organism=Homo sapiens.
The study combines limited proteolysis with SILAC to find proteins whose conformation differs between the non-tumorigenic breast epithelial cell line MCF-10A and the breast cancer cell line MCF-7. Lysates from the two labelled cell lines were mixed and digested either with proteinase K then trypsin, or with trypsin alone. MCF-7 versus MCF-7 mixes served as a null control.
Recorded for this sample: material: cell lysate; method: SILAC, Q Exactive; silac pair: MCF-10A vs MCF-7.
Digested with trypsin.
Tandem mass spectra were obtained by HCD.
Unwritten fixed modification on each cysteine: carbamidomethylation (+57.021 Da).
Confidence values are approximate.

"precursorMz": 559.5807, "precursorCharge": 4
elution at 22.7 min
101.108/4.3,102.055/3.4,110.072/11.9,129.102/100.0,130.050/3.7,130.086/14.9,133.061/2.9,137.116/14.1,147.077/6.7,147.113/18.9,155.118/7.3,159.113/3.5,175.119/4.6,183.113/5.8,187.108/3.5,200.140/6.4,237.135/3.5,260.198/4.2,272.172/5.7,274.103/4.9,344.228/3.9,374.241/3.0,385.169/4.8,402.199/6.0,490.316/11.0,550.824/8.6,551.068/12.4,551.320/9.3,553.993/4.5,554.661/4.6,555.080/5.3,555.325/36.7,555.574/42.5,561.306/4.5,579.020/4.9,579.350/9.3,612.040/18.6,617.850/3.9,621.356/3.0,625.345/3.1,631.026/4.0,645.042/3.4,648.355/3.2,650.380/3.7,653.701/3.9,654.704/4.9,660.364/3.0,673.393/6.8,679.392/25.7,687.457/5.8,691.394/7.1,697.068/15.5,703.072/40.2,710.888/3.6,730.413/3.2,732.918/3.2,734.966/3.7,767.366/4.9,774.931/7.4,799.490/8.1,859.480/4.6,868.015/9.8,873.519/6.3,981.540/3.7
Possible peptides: {"KASDVHEVRKVLGEKGKNIK": 0.99}
PTMs: none
Molecular formula: C97H171N31O29
Precursor mass error: +3.5 ppm
Species: Homo sapiens
Order taken from the database: V8-V11, G13-E14, K15-K17
Interpreted peaks: y1-H2O (129.10), precursor-NH3^4 iso1 (555.57), y19^3 (703.07), precursor-NH3^4 (555.33), y18^3 (679.39), y1 (147.11), y16^3 (612.04), b19^3 (697.07), y1-NH3 (130.09), Imm-H (110.07), y13^3 (490.32), y15^2 (868.02), y15^3 iso1 (579.35), y14^2 (799.49), b14^2 (774.93), b12-NH3^2 (673.39), b2 (200.14), y8 (873.52), b4 (402.20), y6 (687.46), b2-NH3 (183.11), precursor-H2O^4 (555.08), ASD internal (274.10), y15^3 (579.02), b7 (767.37), b4-NH3 (385.17), a1 (101.11), y2 (260.20), y6^2 (344.23), y17^3 (650.38), y13^2 (734.97), VH internal (237.14), Imm-E (102.06), b11^2 (625.35), b17^3 (621.36), y3 (374.24)